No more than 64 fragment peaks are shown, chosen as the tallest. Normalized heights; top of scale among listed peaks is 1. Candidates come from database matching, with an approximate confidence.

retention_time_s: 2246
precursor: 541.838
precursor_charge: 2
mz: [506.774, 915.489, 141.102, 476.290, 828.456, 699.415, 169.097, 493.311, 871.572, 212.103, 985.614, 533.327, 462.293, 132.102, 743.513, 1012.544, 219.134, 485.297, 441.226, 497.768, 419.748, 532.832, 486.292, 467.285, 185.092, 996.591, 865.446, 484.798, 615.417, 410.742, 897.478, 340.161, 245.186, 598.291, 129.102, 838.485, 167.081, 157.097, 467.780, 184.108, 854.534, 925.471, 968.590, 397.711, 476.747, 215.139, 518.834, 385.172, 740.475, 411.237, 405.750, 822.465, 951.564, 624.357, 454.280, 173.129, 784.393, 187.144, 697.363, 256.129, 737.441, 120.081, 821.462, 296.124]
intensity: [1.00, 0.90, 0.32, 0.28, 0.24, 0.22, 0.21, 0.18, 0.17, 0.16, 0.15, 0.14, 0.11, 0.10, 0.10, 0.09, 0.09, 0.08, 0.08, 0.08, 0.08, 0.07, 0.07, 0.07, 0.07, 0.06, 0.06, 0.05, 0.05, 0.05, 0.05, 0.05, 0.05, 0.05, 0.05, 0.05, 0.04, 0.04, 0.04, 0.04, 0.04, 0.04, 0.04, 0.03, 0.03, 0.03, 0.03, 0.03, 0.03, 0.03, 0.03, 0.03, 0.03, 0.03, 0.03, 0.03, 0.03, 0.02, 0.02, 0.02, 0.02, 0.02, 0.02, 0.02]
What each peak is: y1 at 132.102, y2 at 245.186, y5 at 615.417, y6 at 743.513, y7 at 871.572, y8 at 985.614, y8++ at 493.311, b2 at 212.103, b3 at 340.161, b5 at 624.357, b6 at 737.441, b7 at 838.485, b7++ at 419.748, b8 at 951.564, b8++ at 476.290, y8-NH3 at 968.590, y8-NH3++ at 484.798, b7-NH3 at 821.462, b7-H2O++ at 410.742, b7-NH3++ at 411.237, b8-H2O++ at 467.285, b8-NH3++ at 467.780, a2 at 184.108, p-H2O++ at 532.832, p-NH3++ at 533.327
Peptide: PNQKRLTLL (prob. 0.99)
Mods: none | Chemical formula: C48H87N15O13 | Bonds covered: 8 of 8 | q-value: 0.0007 | Taxon: Homo sapiens | Neutral mass: 1081.661 Da

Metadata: Sample source (organism): Homo sapiens. Experimental condition: strain: LP-1; material: cell line MHC class I immunopeptides; extract: 35% acetonitrile C18 elution. These peptides were analyzed without prior protease digestion. Acquisition: HCD on Q Exactive.